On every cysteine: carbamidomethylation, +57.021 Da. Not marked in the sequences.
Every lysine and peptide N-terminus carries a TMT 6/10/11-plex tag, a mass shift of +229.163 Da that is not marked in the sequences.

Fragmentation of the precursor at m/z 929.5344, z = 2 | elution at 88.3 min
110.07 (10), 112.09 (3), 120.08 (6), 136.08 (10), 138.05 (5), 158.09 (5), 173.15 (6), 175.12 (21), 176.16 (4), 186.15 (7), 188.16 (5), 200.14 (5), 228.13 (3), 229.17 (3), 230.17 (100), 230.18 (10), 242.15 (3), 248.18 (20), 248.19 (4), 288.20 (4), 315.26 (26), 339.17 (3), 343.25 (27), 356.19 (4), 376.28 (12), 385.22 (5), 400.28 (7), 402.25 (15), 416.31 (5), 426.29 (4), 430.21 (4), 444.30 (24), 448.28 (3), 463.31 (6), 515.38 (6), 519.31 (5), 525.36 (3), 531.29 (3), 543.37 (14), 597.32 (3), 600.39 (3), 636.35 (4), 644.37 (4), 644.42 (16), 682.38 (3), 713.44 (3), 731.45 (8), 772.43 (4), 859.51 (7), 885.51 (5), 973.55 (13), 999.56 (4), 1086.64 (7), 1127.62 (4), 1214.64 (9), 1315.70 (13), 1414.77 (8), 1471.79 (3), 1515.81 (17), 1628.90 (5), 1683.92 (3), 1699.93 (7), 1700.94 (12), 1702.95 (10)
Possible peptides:
1. LTVTSQNLQLENLR | almost certain, 99%
Calculated monoisotopic mass: 1857.0523 Da
Mass error: +1.1 ppm
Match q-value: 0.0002
Source protein: HLA class II histocompatibility antigen gamma chain (CD74, P04233)
Position in protein: 81-94
Precursor neutral mass: 1857.054 Da
Stretches of unproven order: none
Assignments: 175.12 -> y1 | 288.20 -> y2 | 402.25 -> y3 | 531.29 -> y4 | 644.37 -> y5 | 772.43 -> y6 | 885.51 -> y7 | 999.56 -> y8 | 1127.62 -> y9 | 1214.64 -> y10 | 1315.70 -> y11 | 1414.77 -> y12 | 1515.81 -> y13 | 343.25 -> b1 | 444.30 -> b2 | 543.37 -> b3 | 644.42 -> b4 | 731.45 -> b5 | 859.51 -> b6 | 973.55 -> b7 | 1086.64 -> b8 | 158.09 -> y1-NH3 | 385.22 -> y3-NH3 | 426.29 -> b2-H2O | 525.36 -> b3-H2O | 713.44 -> b5-H2O | 315.26 -> a1 | 416.31 -> a2 | 515.38 -> a3 | 200.14 -> int. NL-CO | 228.13 -> int. NL | 242.15 -> int. LQ | 356.19 -> int. QNL | 112.09 -> R-NH3 immonium | 230.17 -> cleaved tag

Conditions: Sample organism: Homo sapiens. Sample conditions: run type: fraction series; material: cells; fraction: 5. The protease here was trypsin. Instrument: Q Exactive HF (fragmentation by HCD).